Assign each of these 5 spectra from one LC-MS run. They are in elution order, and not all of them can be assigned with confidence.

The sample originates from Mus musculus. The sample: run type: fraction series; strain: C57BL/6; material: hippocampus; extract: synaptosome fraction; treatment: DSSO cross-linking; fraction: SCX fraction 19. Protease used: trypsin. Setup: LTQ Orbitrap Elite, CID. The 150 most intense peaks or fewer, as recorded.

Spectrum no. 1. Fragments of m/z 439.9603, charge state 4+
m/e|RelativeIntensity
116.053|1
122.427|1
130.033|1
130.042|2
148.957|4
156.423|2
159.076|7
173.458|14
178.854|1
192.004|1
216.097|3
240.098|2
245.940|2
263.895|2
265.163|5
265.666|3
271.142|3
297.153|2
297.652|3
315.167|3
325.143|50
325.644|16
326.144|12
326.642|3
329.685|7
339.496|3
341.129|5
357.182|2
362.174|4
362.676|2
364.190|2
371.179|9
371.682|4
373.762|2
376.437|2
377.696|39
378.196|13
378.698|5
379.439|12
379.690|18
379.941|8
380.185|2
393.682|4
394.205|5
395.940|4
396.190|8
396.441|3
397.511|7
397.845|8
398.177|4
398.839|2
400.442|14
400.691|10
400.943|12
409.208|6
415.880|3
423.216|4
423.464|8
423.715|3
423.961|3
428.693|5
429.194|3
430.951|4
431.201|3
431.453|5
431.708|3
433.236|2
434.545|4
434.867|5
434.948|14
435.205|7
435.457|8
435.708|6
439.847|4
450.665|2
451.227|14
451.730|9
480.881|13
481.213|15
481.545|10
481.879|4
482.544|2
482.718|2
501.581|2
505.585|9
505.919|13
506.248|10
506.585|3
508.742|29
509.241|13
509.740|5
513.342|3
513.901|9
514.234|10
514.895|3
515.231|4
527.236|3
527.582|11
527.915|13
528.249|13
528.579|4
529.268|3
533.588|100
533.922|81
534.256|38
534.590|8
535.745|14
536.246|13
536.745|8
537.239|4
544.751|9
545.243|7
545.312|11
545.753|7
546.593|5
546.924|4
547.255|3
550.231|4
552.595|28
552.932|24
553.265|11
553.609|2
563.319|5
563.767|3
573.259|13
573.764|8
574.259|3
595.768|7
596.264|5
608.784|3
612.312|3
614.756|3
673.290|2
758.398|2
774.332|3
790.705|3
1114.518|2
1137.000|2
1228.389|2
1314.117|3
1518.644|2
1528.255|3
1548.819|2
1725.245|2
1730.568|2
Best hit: TGPREAEN[Deamidated]NEEPTRR - 0.99
Organism: Mus musculus
Labelled peaks: 159.076 is b2 | 265.163 is y4(2+) | 265.666 is y4(2+) 13C | 271.142 is b5(2+) | 297.652 is b6-H2O(2+) | 329.685 is y5(2+) | 339.496 is y8(3+) | 362.174 is b7-H2O(2+) | 362.676 is b7-H2O(2+) 13C | 371.179 is b7(2+) | 371.682 is b7(2+) 13C | 394.205 is y6(2+) | 400.442 is y13(4+) | 400.691 is y13(4+) 13C | 400.943 is y13(4+) 13C2 | 428.693 is b8(2+) | 429.194 is b8(2+) 13C | 435.457 is p-H2O(4+) | 435.708 is p-H2O(4+) 13C | 451.227 is y7(2+) | 451.730 is y7(2+) 13C | 508.742 is y8(2+) | 509.241 is y8(2+) 13C | 509.740 is y8(2+) 13C2 | 533.588 is y13(3+) | 533.922 is y13(3+) 13C | 534.256 is y13(3+) 13C2 | 534.590 is y13(3+) 13C3 | 550.231 is b10(2+) | 552.595 is y14(3+) | 552.932 is y14(3+) 13C | 553.265 is y14(3+) 13C2 | 573.259 is y9(2+) | 573.764 is y9(2+) 13C | 608.784 is y10(2+) | 612.312 is b6 | 614.756 is b11(2+)

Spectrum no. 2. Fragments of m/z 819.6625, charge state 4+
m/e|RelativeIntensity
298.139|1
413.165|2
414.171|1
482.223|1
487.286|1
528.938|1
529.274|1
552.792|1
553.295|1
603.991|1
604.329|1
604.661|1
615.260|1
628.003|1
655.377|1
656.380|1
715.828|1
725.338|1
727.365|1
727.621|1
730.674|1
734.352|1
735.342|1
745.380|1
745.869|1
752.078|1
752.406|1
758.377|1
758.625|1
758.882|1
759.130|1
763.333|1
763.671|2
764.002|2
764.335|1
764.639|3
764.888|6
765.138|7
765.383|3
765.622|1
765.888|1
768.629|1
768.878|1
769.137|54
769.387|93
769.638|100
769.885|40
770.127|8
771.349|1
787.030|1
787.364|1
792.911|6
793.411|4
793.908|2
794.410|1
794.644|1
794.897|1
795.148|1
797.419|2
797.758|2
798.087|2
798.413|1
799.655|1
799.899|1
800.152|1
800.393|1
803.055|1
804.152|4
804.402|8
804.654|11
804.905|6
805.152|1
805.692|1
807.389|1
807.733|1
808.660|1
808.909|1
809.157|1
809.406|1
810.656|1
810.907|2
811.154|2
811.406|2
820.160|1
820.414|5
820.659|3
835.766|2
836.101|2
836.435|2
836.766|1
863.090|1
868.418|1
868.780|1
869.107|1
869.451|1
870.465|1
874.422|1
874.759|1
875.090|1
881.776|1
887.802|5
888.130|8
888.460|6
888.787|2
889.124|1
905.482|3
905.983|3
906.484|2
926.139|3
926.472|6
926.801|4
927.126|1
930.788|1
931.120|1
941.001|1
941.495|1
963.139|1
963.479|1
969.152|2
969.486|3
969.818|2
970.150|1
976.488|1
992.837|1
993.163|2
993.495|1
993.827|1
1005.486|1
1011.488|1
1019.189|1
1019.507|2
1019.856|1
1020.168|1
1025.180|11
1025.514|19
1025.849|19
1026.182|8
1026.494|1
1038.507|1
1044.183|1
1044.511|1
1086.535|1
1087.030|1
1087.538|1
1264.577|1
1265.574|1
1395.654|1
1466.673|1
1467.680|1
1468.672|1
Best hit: TTPAEN[Deamidated]GVNHTASLAPKPPSQAPHSQPAPGSVK at M+1 - 0.35; else TTPAENGVN[Deamidated]HTASLAPKPPSQAPHSQPAPGSVK at M+1 - 0.05
Labelled peaks for the first candidate: 482.223 is b5-H2O | 487.286 is y5 | 528.938 is y16(3+) | 529.274 is y16(3+) 13C | 552.792 is y11(2+) | 553.295 is y11(2+) 13C | 603.991 is y18(3+) | 604.329 is y18(3+) 13C | 604.661 is y18(3+) 13C2 | 615.260 is b6 | 655.377 is y7 | 656.380 is y7 13C | 771.349 is b8 | 792.911 is y16(2+) | 793.411 is y16(2+) 13C | 793.908 is y16(2+) 13C2 | 794.410 is y16(2+) 13C3 | 797.419 is y24(3+) | 797.758 is y24(3+) 13C | 798.087 is y24(3+) 13C2 | 870.465 is y9 | 905.482 is y18(2+) | 905.983 is y18(2+) 13C | 906.484 is y18(2+) 13C2 | 941.001 is y19(2+) | 941.495 is y19(2+) 13C

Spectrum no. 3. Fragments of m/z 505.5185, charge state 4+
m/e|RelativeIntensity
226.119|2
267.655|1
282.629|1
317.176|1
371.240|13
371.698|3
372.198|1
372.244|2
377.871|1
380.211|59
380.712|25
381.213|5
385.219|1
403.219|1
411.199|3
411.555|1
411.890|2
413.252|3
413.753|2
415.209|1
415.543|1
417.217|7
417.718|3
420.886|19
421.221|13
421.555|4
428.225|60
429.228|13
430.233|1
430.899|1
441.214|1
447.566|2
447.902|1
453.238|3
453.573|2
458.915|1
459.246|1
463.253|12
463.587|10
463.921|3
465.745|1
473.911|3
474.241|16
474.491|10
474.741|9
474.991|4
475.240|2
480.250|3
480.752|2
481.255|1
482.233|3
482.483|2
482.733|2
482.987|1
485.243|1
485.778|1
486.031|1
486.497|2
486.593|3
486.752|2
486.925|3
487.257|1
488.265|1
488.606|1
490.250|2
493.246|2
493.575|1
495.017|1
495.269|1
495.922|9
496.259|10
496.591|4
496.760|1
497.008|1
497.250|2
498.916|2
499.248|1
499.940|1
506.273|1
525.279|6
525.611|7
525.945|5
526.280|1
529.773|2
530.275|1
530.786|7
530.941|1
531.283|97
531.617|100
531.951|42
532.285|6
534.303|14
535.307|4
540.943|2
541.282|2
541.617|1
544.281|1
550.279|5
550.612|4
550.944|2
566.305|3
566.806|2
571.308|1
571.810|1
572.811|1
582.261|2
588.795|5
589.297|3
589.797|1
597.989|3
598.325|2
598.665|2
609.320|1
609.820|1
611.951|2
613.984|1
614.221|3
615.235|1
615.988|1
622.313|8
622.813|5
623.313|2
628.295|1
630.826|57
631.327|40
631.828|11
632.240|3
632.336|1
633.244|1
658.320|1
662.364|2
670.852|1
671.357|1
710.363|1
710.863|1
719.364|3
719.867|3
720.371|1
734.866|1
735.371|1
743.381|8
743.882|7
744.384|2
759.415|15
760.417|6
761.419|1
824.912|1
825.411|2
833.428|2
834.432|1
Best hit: [Carbamyl]-RLDERPIHAEPQYPVR - 0.35
Labelled peaks: 226.119 is int(PQ) | 267.655 is y4(2+) | 371.240 is y3 | 371.698 is y6-NH3(2+) | 372.198 is y6-NH3(2+) 13C | 372.244 is y3 13C | 377.871 is b9(3+) | 380.211 is y6(2+) | 380.712 is y6(2+) 13C | 381.213 is y6(2+) 13C2 | 411.199 is b3-NH3 | 420.886 is b10(3+) | 421.221 is b10(3+) 13C | 421.555 is b10(3+) 13C2 | 428.225 is b3 | 429.228 is b3 13C | 430.233 is b3 13C2 | 453.238 is b11(3+) | 453.573 is b11(3+) 13C | 480.250 is y8(2+) | 480.752 is y8(2+) 13C | 481.255 is y8(2+) 13C2 | 495.922 is b12(3+) | 496.259 is b12(3+) 13C | 496.591 is b12(3+) 13C2 | 530.786 is b8(2+) | 531.283 is y13(3+) | 531.617 is y13(3+) 13C | 531.951 is y13(3+) 13C2 | 532.285 is y13(3+) 13C3 | 534.303 is y4 | 535.307 is y4 13C | 550.279 is b13(3+) | 550.612 is b13(3+) 13C | 550.944 is b13(3+) 13C2 | 566.305 is b9(2+) | 566.806 is b9(2+) 13C | 622.313 is b10-NH3(2+) | 622.813 is b10-NH3(2+) 13C | 623.313 is b10-NH3(2+) 13C2 | 630.826 is b10(2+) | 631.327 is b10(2+) 13C | 631.828 is b10(2+) 13C2 | 662.364 is y5 | 734.866 is b12-NH3(2+) | 735.371 is b12-NH3(2+) 13C | 743.381 is b12(2+) | 743.882 is b12(2+) 13C | 744.384 is b12(2+) 13C2 | 759.415 is y6 | 760.417 is y6 13C | 761.419 is y6 13C2 | 824.912 is b13(2+) | 825.411 is b13(2+) 13C

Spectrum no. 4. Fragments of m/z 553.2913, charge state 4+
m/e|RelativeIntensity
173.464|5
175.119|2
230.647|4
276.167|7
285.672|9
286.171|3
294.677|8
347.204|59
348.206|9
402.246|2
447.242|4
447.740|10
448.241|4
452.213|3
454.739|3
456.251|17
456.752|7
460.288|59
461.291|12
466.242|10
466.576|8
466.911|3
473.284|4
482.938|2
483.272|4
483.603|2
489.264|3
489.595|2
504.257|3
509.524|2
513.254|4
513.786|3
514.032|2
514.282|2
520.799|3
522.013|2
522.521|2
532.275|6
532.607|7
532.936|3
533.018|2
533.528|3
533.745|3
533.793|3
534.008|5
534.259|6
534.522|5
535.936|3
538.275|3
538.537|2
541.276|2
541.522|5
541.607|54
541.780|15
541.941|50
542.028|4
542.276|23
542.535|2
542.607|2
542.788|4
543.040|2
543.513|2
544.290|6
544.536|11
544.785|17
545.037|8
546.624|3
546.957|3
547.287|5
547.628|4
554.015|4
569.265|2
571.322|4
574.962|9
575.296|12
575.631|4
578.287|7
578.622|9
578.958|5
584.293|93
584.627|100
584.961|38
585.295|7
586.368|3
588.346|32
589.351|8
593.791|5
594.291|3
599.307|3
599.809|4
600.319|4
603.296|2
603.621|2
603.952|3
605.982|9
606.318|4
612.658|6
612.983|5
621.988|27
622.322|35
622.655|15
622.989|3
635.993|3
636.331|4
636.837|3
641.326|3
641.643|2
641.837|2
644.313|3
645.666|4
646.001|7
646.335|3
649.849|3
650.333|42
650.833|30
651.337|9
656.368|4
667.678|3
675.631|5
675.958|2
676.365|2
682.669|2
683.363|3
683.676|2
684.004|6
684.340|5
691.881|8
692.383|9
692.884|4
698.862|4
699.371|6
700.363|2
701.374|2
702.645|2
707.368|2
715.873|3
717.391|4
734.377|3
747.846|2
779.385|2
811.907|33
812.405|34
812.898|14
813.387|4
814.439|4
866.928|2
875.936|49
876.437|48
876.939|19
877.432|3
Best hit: [Carbamyl]-DHVYLQLHHLPPEQLATR - 0.65
Labelled peaks: 175.119 is y1 | 230.647 is y4(2+) | 276.167 is y2 | 285.672 is y5-H2O(2+) | 286.171 is y5-H2O(2+) 13C | 294.677 is y5(2+) | 347.204 is y3 | 348.206 is y3 13C | 447.242 is y8-H2O(2+) | 447.740 is y8-NH3(2+) | 448.241 is y8-NH3(2+) 13C | 452.213 is int(PPEQ) | 456.251 is y8(2+) | 456.752 is y8(2+) 13C | 460.288 is y4 | 461.291 is y4 13C | 466.242 is b11(3+) | 466.576 is b11(3+) 13C | 466.911 is b11(3+) 13C2 | 513.786 is y17(4+) | 541.607 is b13(3+) | 541.941 is b13(3+) 13C | 542.276 is b13(3+) 13C2 | 542.607 is b13(3+) 13C3 | 571.322 is y5-NH3 | 584.293 is b14(3+) | 584.627 is b14(3+) 13C | 584.961 is b14(3+) 13C2 | 585.295 is b14(3+) 13C3 | 588.346 is y5 | 589.351 is y5 13C | 593.791 is b9(2+) | 594.291 is b9(2+) 13C | 621.988 is b15(3+) | 622.322 is b15(3+) 13C | 622.655 is b15(3+) 13C2 | 622.989 is b15(3+) 13C3 | 636.331 is int(PPEQLA) | 641.326 is b10-H2O(2+) | 645.666 is b16(3+) | 646.001 is b16(3+) 13C | 646.335 is b16(3+) 13C2 | 649.849 is y11(2+) | 650.333 is b10(2+) | 650.833 is b10(2+) 13C | 651.337 is b10(2+) 13C2 | 698.862 is b11(2+) | 700.363 is y6-NH3 | 717.391 is y6 | 811.907 is b13(2+) | 812.405 is b13(2+) 13C | 814.439 is y7 | 866.928 is b14-H2O(2+) | 875.936 is b14(2+) | 876.437 is b14(2+) 13C | 876.939 is b14(2+) 13C2

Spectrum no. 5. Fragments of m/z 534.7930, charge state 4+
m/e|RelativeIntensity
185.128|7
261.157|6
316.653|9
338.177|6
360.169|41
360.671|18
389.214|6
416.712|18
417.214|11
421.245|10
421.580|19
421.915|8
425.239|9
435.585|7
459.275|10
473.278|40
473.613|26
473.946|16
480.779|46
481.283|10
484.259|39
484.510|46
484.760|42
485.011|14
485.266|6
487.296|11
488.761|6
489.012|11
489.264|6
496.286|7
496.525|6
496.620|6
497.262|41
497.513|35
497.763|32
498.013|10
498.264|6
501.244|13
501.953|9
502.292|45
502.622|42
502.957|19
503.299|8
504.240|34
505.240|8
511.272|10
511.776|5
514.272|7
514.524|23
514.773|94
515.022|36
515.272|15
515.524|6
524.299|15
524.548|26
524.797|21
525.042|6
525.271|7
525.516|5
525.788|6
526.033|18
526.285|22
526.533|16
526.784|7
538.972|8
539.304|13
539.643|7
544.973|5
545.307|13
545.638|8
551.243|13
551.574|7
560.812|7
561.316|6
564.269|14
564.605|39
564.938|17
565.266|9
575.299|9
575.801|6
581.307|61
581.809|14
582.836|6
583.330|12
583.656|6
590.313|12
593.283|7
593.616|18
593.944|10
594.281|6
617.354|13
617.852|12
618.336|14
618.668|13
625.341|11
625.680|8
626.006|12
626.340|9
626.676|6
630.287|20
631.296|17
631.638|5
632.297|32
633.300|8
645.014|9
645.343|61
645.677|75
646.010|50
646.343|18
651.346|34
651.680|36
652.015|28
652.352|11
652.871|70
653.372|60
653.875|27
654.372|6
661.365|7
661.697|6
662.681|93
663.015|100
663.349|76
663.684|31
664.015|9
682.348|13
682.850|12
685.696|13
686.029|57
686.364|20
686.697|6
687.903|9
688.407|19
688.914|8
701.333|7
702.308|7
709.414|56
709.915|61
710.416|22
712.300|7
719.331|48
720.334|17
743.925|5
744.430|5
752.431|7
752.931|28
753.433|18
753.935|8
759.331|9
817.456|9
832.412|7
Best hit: ALPGHLKPFETLLSQN[Deamidated]QGGK - 0.70
Labelled peaks: 185.128 is b2 | 261.157 is y3 | 316.653 is y6(2+) | 360.169 is y7(2+) | 360.671 is y7(2+) 13C | 389.214 is y4 | 416.712 is y8(2+) | 417.214 is y8(2+) 13C | 435.585 is b12(3+) | 473.278 is b13(3+) | 473.613 is b13(3+) 13C | 473.946 is b13(3+) 13C2 | 488.761 is y18(4+) | 489.012 is y18(4+) 13C | 489.264 is y18(4+) 13C2 | 502.292 is b14(3+) | 502.622 is b14(3+) 13C | 502.957 is b14(3+) 13C2 | 504.240 is y5 | 505.240 is y5 13C | 514.773 is y10-H2O(2+) | 515.272 is y10-H2O(2+) 13C | 544.973 is b15(3+) | 626.006 is b17(3+) | 626.340 is b17(3+) 13C | 626.676 is b17(3+) 13C2 | 632.297 is y6 | 633.300 is y6 13C | 645.014 is b18(3+) | 651.346 is y18(3+) | 651.680 is y18(3+) 13C | 652.015 is y18(3+) 13C2 | 652.352 is y18(3+) 13C3 | 652.871 is b12(2+) | 653.372 is b12(2+) 13C | 653.875 is b12(2+) 13C2 | 654.372 is b12(2+) 13C3 | 702.308 is y7-NH3 | 709.414 is b13(2+) | 709.915 is b13(2+) 13C | 710.416 is b13(2+) 13C2 | 719.331 is y7 | 720.334 is y7 13C | 743.925 is b14-H2O(2+) | 744.430 is b14-H2O(2+) 13C | 752.931 is b14(2+) | 753.433 is b14(2+) 13C | 753.935 is b14(2+) 13C2 | 832.412 is y8